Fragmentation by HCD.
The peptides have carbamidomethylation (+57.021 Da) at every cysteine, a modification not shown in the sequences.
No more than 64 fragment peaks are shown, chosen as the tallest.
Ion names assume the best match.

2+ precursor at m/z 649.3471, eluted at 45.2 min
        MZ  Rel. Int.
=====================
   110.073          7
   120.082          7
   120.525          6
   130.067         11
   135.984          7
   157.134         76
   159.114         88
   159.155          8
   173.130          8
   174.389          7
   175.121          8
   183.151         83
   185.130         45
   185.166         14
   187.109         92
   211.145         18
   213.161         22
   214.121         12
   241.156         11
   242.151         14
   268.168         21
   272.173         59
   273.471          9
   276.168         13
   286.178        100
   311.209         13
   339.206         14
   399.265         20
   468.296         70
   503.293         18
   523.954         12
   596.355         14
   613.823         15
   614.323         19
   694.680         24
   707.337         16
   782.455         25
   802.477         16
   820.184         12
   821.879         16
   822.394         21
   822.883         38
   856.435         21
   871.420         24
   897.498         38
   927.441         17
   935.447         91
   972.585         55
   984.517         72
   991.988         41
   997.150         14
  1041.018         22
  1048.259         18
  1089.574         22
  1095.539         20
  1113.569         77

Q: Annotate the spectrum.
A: a2 = 157.134; y1 = 175.121; b2 = 185.130; y2 = 272.173; a3 = 286.178; y4 = 468.296; y5 = 596.355; y11²⁺ = 613.823; y11²⁺ 13C = 614.323; y7 = 782.455; y8 = 897.498; b9 = 927.441; y9 = 984.517; y10-H2O = 1095.539; y10 = 1113.569

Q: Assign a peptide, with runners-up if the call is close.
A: AIESDSVQPVPR - very strong